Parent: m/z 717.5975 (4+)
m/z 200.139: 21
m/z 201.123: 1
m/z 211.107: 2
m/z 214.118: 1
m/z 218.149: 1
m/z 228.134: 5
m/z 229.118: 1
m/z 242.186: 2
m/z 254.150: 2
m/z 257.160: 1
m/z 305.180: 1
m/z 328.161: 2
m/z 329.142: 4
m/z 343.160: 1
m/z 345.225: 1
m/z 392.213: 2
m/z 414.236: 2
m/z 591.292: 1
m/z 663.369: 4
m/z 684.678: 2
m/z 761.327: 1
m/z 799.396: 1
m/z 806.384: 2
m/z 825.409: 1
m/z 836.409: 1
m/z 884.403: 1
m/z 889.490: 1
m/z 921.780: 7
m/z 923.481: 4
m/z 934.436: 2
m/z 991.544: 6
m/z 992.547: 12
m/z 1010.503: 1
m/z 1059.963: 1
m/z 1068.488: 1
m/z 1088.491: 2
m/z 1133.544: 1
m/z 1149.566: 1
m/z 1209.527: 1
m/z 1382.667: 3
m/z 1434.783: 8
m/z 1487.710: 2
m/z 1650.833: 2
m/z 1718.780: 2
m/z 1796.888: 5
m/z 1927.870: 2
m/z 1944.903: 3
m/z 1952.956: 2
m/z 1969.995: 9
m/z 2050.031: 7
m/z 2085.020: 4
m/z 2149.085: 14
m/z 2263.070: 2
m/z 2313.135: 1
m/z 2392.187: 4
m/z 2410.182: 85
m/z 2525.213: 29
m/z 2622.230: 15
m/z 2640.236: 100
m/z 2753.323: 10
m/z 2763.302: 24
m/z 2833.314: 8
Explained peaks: 200.139 = a2; 201.123 = y2-NH3; 211.107 = b2-NH3; 218.149 = y2; 228.134 = b2; 229.118 = int(LD); 305.180 = y3; 343.160 = b3; 392.213 = y4; 663.369 = y7; 923.481 = y9; 1927.870 = b16-NH3; 1944.903 = b16; 1952.956 = y17-NH3; 1969.995 = y17; 2085.020 = y18; 2313.135 = y20; 2392.187 = y21-H2O; 2410.182 = y21; 2525.213 = y22; 2622.230 = y23-H2O; 2640.236 = y23; 2753.323 = y24
What it could be:
- NLDDPIDDERLREEFSPYGTISSAK: 99%
Formula: C123H191N33O46
Mass error: -0.4 ppm
Matched intensity: 69%
Backbone bonds with an ion: 12 of 24
Protein's organism: Nematostella vectensis
Residues the ladder does not order: I6-D7, E9-S16, P17-Y18, G19-I21, A24-K25

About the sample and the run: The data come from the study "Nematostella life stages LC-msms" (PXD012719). The sample comes from Nematostella vectensis. Protease: trypsin. What were the spectra measured on? Q Exactive. Fragment m/z values are singly charged equivalents where a charge could be assigned, and as recorded otherwise.